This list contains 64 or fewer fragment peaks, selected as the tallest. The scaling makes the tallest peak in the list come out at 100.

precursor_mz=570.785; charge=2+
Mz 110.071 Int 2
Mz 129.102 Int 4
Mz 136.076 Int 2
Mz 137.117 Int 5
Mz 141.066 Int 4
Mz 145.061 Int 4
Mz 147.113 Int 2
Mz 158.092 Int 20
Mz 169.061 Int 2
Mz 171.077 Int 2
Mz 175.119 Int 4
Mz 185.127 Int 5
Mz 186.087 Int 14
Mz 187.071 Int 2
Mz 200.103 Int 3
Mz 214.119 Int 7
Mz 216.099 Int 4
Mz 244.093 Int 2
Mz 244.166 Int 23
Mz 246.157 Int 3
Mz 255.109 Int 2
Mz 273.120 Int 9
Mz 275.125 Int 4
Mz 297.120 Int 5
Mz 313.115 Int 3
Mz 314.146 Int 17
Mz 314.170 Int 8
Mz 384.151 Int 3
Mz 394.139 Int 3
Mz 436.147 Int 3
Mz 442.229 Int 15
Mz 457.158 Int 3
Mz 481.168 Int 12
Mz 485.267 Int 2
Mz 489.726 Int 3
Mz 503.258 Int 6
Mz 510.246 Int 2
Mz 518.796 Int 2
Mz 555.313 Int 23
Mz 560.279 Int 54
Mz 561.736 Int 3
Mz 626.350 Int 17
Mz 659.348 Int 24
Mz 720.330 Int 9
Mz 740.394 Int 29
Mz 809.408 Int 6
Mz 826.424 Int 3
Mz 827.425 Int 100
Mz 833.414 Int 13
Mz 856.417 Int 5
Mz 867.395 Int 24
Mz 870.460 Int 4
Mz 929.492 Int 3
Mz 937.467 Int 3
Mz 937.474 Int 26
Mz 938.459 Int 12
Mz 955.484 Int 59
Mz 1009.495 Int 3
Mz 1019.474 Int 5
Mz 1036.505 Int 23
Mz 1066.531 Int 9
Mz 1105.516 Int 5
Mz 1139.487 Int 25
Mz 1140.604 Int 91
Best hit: NAQSNALQER[Label:13C(6)15N(4)] 99%
Mods: a heavy SILAC label on R10
Molecular formula: C38[13C]6H75N13[15N]4O18
Explained intensity: 48%
Bond coverage: 8 of 9
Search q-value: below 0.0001
Protein's organism: Homo sapiens
Neutral mass: 1139.555 Da
Matched peaks: [(827.425, "y7"), (955.484, "y8"), (740.394, "y6"), (937.474, "y8-H2O"), (555.313, "y4"), (158.092, "a2"), (626.350, "y5"), (314.146, "b3"), (442.229, "y3"), (186.087, "b2"), (938.459, "y8-NH3"), (273.120, "int SNA"), (314.170, "y2"), (809.408, "y7-H2O"), (185.127, "y1"), (297.120, "b3-NH3"), (216.099, "int QS"), (1009.495, "y9-NH3"), (384.151, "b4-NH3"), (200.103, "int AQ"), (169.061, "b2-NH3"), (255.109, "int SNA-H2O")]

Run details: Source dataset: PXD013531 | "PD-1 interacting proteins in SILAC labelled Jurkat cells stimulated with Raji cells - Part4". Material from Homo sapiens was analysed. Sample details: strain: Jurkat T cells with heavy-labelled Raji B cells; material: PD-1-OST affinity-purified complexes from cell lysate; extract: Strep-Tactin affinity purification. The enzyme used for digestion was trypsin. The spectra were recorded on Orbitrap Fusion Lumos. Fragment m/z values are singly charged equivalents where a charge could be assigned, and as recorded otherwise.